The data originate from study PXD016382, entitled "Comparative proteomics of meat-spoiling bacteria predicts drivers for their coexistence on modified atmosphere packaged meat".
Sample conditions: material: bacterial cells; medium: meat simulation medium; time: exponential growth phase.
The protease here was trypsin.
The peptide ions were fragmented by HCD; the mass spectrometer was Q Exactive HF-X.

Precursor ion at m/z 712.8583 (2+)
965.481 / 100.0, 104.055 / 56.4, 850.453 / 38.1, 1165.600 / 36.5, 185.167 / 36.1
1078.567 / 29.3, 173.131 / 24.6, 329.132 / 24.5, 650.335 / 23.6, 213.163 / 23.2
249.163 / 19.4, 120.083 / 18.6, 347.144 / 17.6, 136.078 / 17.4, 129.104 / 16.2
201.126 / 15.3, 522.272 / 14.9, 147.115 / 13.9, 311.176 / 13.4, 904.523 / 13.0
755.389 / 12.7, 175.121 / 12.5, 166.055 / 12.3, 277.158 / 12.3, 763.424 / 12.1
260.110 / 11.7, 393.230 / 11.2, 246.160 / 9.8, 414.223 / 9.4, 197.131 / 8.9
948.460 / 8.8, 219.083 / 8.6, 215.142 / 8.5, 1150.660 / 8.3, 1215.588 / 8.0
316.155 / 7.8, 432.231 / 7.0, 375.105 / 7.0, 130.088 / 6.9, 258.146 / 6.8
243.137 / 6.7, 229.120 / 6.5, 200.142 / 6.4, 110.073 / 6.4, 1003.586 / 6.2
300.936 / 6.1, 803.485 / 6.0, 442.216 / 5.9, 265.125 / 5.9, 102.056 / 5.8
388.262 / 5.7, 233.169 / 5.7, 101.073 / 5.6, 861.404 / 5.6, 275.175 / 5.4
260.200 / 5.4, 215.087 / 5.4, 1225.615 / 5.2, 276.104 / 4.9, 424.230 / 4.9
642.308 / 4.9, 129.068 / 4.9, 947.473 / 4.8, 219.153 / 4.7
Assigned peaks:
mz,ion
175.121,y1 +R
246.160,y2 +A
393.230,y3 +F
522.272,y4 +E
650.335,y5 +Q
763.424,y6 +L
850.453,y7 +S
965.481,y8 +D
1078.567,y9 +I
1165.600,y10 +S
129.068,b2 +AG
260.110,b3 +M
347.144,b4 +S
947.473,y8-H2O
948.460,y8-NH3
329.132,b4-H2O
442.216,b5-H2O
101.073,a2
173.131,int(SI-CO)
201.126,int(SI)
219.083,int(MS)
229.120,int(ID)
276.104,int(GMS)
316.155,int(SID)
102.056,imm(E)
104.055,imm(M)
120.083,imm(F)
Assignment: AGMSIDSLQEFAR
P(correct): 99%
Modifications: none | Formula: C60H97N17O21S | Calculated monoisotopic mass: 1423.6766 Da | Bonds covered: 11 of 12 | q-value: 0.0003 | From protein: MerR family transcriptional regulator (RAK27_09685, A0AAW9JZ91) | Organism: Carnobacterium maltaromaticum | Precursor neutral mass: 1423.702 Da | Stretches of unproven order: A1-G2